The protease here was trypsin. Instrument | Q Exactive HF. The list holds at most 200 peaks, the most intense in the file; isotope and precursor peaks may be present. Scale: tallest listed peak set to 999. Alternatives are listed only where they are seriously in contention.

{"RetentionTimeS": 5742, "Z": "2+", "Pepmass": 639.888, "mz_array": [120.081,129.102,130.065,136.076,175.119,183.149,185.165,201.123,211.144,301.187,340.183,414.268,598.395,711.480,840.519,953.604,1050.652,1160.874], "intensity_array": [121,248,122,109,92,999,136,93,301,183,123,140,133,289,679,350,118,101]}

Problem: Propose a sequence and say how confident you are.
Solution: IDPIELAILGPK 99%

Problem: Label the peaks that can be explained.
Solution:
129.102 → y1-H2O
183.149 → internal PI-CO
201.123 → a2
211.144 → internal PI
301.187 → y3
414.268 → y4
598.395 → y6
711.480 → y7
840.519 → y8
953.604 → y9
1050.652 → y10

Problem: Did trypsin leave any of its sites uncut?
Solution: No.

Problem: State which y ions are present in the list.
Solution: y3, y4, y6, y7, y8, y9 and y10.